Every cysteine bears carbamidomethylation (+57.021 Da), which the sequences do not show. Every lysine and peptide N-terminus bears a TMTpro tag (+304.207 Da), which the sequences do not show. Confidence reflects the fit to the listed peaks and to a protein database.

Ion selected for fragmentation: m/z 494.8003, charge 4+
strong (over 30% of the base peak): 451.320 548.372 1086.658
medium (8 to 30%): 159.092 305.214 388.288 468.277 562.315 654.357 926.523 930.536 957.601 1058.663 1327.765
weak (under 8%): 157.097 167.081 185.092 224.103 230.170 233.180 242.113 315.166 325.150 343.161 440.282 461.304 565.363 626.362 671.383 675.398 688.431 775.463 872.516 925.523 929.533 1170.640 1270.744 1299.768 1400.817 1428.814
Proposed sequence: YWKPSGTPK
Confidence in the match: 99%
Formula: C75[13C]21H149N15[15N]6O22
Theoretical neutral mass: 1975.1713 Da
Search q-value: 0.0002
Protein: Monoglyceride lipase (Mgll, Q8R431)
Protein positions: 34-42
Measured neutral mass: 1975.172 Da
Labelled peaks: 451.320 y1, 548.372 y2, 468.277 b1, 654.357 b2, 1086.658 b3, 1270.744 b5, 1327.765 b6, 1428.814 b7, 688.431 y4-H2O, 775.463 y5-H2O, 872.516 y6-H2O, 440.282 a1, 626.362 a2, 1058.663 a3, 1299.768 a6, 1400.817 a7, 157.097 int PS-CO, 167.081 int PS-H2O, 185.092 int PS, 224.103 int PSG-H2O, 242.113 int PSG, 343.161 int PSGT, 159.092 immonium W, 305.214 whole tag

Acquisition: The sample was obtained from Rattus norvegicus. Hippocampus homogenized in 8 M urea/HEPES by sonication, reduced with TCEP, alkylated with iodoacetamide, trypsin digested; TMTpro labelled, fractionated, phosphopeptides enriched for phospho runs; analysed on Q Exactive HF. Sample conditions: material: hippocampus; time: aged (70 weeks old at start); tmt mix: ethanol gavage and water gavage rats; fraction: 24. The protease used was trypsin. These spectra were measured on Q Exactive HF.